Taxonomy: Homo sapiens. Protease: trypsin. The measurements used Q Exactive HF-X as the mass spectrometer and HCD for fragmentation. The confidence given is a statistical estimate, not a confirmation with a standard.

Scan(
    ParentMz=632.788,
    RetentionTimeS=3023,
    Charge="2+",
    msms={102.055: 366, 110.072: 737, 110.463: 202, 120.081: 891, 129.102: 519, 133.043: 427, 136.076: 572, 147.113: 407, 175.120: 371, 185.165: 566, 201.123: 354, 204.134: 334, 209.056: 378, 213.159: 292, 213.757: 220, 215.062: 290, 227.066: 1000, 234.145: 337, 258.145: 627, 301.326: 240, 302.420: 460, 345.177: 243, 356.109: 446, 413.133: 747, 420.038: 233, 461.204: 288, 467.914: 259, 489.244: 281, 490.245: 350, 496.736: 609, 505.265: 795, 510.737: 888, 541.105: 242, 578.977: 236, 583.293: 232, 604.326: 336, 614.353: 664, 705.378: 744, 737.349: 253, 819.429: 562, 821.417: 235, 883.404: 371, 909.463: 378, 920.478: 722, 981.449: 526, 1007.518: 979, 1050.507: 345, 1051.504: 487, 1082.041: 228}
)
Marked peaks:
- 102.06: a1
- 120.08: immonium F
- 129.10: y1-H2O
- 147.11: y1
- 204.13: y2
- 209.06: b2-H2O
- 227.07: b2
- 356.11: b3
- 413.13: b4
- 505.27: y5
- 604.33: y6
- 705.38: y7
- 909.46: y9
First choice: EN[Ammonia-loss]EGFTVTAEGK
Match probability: 0.75